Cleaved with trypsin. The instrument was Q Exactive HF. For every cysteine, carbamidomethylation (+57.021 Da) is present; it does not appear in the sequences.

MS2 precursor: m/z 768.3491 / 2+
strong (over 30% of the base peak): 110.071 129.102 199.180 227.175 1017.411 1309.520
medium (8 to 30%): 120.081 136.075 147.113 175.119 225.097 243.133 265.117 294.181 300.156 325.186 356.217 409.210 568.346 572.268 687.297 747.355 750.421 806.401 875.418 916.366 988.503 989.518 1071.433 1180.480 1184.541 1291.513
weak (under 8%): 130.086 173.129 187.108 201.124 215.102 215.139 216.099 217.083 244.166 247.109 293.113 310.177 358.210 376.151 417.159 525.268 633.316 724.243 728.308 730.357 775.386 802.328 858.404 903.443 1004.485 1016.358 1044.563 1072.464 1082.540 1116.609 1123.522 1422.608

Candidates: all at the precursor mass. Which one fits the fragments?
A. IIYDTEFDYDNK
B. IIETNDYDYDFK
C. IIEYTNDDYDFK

Best fit: C

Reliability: confident, 99%
Matched peaks: 147.113 y1, 294.181 y2, 409.210 y3, 572.268 y4, 687.297 y5, 802.328 y6, 916.366 y7, 1017.411 y8, 1180.480 y9, 1309.520 y10, 1422.608 y11, 227.175 b2, 356.217 b3, 129.102 y1-H2O, 130.086 y1-NH3, 1291.513 y10-H2O, 199.180 a2, 215.139 int(IE-CO), 216.099 int(TN), 243.133 int(IE), 247.109 int(YT-H2O), 265.117 int(YT), 293.113 int(EY), 120.081 imm(F), 136.075 imm(Y)
Probably co-isolated: HSLCTEIDDLKLQNSELER (3+), giving 175.119 y1, 225.097 b2, 633.316 y5, 875.418 y7, 988.503 y8, 1071.433 b9